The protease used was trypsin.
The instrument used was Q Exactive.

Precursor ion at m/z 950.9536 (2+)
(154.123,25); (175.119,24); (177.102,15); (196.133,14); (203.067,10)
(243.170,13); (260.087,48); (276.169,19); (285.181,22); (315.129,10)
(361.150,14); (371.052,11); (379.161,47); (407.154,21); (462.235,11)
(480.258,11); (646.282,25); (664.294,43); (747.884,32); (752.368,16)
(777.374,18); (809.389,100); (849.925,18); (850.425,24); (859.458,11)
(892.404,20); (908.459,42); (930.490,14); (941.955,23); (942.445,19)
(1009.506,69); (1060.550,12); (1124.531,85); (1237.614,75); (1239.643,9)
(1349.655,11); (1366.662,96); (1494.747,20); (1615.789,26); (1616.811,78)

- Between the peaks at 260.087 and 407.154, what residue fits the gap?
  Observed difference: 147.067. Matching residue: phenylalanine (F). Residue mass: 147.068.

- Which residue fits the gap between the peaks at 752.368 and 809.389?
  It works out to 57.021, which fits glycine (G) (residue mass 57.021).

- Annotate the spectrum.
  175.119 y1, 203.067 b2, 260.087 b3, 276.169 y2, 379.161 a4, 407.154 b4, 462.235 int. GFKE, 480.258 y4, 646.282 b6-H2O, 664.294 b6, 747.884 y14++, 752.368 y7, 777.374 b7, 809.389 y8, 849.925 y16++, 850.425 y16++ isotope, 892.404 b8, 908.459 y9, 941.955 p-H2O++, 942.445 p-NH3++, 1009.506 y10, 1124.531 y11, 1237.614 y12, 1366.662 y13, 1494.747 y14

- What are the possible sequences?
  SDGFKELDTVGGNTGFTR (prob. 99%)

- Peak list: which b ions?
  b2, b3, b4, b6, b7 and b8.

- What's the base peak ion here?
  m/z 809.389 = y8; the last 8 residues (GGNTGFTR), charge 1+.

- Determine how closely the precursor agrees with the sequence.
  Using the theoretical m/z of 950.9554, one obtains an error of -1.9 ppm.